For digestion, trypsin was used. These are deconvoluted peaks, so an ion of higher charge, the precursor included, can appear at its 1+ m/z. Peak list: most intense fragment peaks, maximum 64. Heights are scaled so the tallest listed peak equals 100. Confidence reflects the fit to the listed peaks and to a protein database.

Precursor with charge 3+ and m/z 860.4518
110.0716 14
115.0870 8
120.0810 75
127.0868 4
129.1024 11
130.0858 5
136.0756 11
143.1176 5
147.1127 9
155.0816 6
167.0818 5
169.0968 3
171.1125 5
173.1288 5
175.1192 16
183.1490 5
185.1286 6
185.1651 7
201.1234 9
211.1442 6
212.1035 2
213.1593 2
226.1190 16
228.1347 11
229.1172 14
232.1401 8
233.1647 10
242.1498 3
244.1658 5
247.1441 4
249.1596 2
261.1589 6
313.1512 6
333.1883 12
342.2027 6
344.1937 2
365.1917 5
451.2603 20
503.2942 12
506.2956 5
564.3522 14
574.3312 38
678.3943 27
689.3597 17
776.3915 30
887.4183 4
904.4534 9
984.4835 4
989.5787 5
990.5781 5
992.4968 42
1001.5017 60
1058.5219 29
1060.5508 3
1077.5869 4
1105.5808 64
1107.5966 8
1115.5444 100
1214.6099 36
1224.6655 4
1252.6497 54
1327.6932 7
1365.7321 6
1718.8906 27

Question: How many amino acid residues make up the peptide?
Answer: 25 residues in total.

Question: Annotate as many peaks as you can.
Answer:
mz,ion
110.0716,imm H
120.0810,imm F
127.0868,int. GP-CO
143.1176,int. GL-CO
155.0816,int. GP
171.1125,int. GL
173.1288,a2
175.1192,y1
185.1651,int. VI-CO
201.1234,b2
212.1035,int. NP
213.1593,int. VI
226.1190,int. PQ
228.1347,int. IN
232.1401,y2
233.1647,int. LF-CO
242.1498,int. AGL
261.1589,int. LF
313.1512,int. PQS
333.1883,y3
365.1917,int. HIN
503.2942,y5
564.3522,b5
574.3312,y6
678.3943,b6
689.3597,y7
776.3915,y8
887.4183,y9-NH3
904.4534,y9
984.4835,y10-NH3
992.4968,b9
1001.5017,y10
1058.5219,y11
1077.5869,a10
1105.5808,b10
1115.5444,y12
1214.6099,y13
1252.6497,b11
1327.6932,y14
1365.7321,b12

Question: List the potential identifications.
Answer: TVIHINPC[+57.0215]GLFIVGGPQSDAGLTGR, probability 0.99

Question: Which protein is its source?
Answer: S-adenosylmethionine synthase (SFRICE_013695, A0A2H1WQI2, Spodoptera frugiperda), residues 319 to 343; the same sequence is also encoded elsewhere (other genes: 1).

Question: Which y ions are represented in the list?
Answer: y1, y2, y3, y5, y6, y7, y8, y9, y10, y11, y12, y13 and y14.

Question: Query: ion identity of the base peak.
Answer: The signal at m/z 1115.5444 is annotated y12: the last 12 residues (GGPQSDAGLTGR), charge 1+.

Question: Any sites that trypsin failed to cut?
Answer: Count: 0.